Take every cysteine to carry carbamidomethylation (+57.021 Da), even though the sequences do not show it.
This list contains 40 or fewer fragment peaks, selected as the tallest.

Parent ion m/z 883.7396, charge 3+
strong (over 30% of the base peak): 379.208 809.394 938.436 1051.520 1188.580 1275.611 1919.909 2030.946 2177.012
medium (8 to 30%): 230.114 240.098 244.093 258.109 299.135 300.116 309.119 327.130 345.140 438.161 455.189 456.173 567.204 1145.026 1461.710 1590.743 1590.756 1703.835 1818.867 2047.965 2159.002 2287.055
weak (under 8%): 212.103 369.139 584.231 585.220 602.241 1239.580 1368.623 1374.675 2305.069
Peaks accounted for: 379.208 [y3 +GFR] | 809.394 [y7] | 938.436 [y8 +E] | 1051.520 [y9 +L] | 1188.580 [y10 +H] | 1275.611 [y11 +S] | 1374.675 [y12 +V] | 1461.710 [y13 +S] | 1590.756 [y14 +E] | 1703.835 [y15 +I] | 1818.867 [y16 +D] | 1919.909 [y17 +T] | 2047.965 [y18 +Q] | 2177.012 [y19 +E] | 2305.069 [y20 +Q] | 244.093 [b3 +GDA] | 345.140 [b4 +T] | 602.241 [b6 +QE] | 2030.946 [y18-NH3] | 2159.002 [y19-H2O] | 2287.055 [y20-H2O] | 327.130 [b4-H2O] | 455.189 [b5-H2O] | 456.173 [b5-NH3] | 584.231 [b6-H2O] | 585.220 [b6-NH3] | 212.103 [internal TQ-H2O] | 230.114 [internal TQ] | 240.098 [internal QE-H2O] | 258.109 [internal QE]
ID: GDATQEQTDIESVSHLEPFADGFR
Match probability: 0.99
Lower-ranked matches: none
Modified residues: none
Chemical formula: C113H169N31O43
Mass error: -0.8 ppm
Cleavages seen: 16 of 23
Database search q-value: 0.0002
From protein: Catalase-peroxidase (katG, A0A2J8CR15)
Organism: Verticillium dahliae
Order not fixed by the main ion series: G1-A3, P18-D21, G22-R24

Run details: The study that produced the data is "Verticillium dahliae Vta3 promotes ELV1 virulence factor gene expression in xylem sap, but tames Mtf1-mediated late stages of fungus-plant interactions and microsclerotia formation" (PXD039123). The sample under study is from Verticillium dahliae JR2. The sample: strain: JR2; material: mycelium; medium: potato dextrose medium; time: 5 days growth; extract: GFP-Trap pull-down eluate. Digested with trypsin. Run on Q Exactive HF. Fragment peaks have been charge-reduced to 1+ wherever their charge could be determined.